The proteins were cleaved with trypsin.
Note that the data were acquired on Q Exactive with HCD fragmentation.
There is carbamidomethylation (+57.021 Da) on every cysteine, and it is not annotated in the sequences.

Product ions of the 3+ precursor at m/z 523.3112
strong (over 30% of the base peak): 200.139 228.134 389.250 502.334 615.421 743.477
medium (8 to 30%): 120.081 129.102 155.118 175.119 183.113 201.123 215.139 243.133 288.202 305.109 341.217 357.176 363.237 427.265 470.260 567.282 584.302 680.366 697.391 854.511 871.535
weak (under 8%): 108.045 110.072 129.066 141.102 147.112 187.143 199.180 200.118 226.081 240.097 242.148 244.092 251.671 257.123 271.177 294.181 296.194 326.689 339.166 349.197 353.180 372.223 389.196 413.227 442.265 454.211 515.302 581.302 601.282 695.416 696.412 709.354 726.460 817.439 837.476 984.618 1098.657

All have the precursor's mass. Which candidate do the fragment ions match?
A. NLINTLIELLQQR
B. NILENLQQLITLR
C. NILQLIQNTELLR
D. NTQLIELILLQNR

The answer is B. b and y ions that find a matching peak: 3 for A, 15 for B, 4 for C and 1 for D.

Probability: 0.99
Identified fragments: 175.119 y1 | 187.143 int(IT-CO) | 200.139 a2 | 215.139 int(IT) | 226.081 int(EN-H2O) | 228.134 b2 | 242.148 int(LQ) | 243.133 int(LE) | 244.092 int(EN) | 251.671 y4^2 | 257.123 int(QQ) | 271.177 y2-NH3 | 288.202 y2 | 339.166 int(LEN-H2O) | 341.217 b3 | 357.176 int(LEN) | 363.237 y6-H2O^2 | 372.223 y3-NH3 | 389.250 y3 | 427.265 y7-H2O^2 | 442.265 a4 | 470.260 b4 | 502.334 y4 | 567.282 b5-NH3 | 584.302 b5 | 615.421 y5 | 680.366 b6-NH3 | 697.391 b6 | 743.477 y6 | 854.511 y7-NH3 | 871.535 y7 | 984.618 y8 | 1098.657 y9